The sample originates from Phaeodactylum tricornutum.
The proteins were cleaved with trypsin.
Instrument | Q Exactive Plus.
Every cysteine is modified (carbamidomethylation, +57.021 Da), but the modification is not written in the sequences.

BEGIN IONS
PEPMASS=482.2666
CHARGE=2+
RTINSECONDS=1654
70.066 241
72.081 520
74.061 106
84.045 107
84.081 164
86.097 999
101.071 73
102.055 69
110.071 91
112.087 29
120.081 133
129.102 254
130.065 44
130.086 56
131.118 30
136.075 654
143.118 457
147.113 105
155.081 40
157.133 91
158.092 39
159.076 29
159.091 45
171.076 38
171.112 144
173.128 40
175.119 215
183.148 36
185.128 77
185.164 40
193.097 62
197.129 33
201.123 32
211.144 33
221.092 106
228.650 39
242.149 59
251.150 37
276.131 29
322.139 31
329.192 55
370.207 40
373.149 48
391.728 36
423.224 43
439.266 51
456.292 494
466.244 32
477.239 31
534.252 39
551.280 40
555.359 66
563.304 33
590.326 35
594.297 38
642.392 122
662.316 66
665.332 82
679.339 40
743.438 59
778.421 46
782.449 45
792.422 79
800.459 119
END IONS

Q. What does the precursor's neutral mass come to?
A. (m/z − 1.00728) × 2 = 962.519 Da.

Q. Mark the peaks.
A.
ion	m/z
y1	175.12
y4	456.29
y4(2+)	228.65
y5	555.36
y6	642.39
y7	743.44
y8	800.46
b2	221.09
b3	322.14
y1-NH3	158.09
y4-NH3	439.27
y8-H2O	782.45
y8-H2O(2+)	391.73
a2	193.10
LA-CO internal	157.13
GT internal	159.08
PL-CO internal	183.15
LA internal	185.13
VP internal	197.13
PL internal	211.14
immonium P	70.07
immonium V	72.08
immonium T	74.06
immonium L/I	86.10
immonium R-NH3	112.09
immonium Y	136.08

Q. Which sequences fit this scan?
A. YGTSVPLAR
Probability correct: 99%
Also possible: n/a

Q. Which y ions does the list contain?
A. y1, y4, y5, y6, y7 and y8.